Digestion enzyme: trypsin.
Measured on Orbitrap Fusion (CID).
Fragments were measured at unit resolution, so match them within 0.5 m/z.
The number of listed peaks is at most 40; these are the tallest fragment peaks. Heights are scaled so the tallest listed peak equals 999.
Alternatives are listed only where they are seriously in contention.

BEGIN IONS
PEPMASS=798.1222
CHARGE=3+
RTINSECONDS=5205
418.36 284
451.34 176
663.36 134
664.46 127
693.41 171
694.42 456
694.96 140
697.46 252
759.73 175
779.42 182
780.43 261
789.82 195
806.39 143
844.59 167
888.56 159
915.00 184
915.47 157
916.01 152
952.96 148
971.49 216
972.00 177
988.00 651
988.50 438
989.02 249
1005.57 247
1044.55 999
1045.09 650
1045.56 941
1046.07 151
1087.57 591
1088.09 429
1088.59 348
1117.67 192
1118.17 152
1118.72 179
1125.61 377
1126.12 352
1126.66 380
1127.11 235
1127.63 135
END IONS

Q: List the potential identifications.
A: (+304.21)-LAQQMENRPSVQAALK(+304.21)
Chance of being right: 0.95

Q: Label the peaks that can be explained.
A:
* 418.36 = b1
* 451.34 = y1
* 694.42 = y10^2+
* 888.56 = y13^2+
* 915.00 = b14^2+
* 952.96 = y14^2+
* 971.49 = b15^2+
* 988.00 = y15^2+
* 1005.57 = b6
* 1117.67 = y8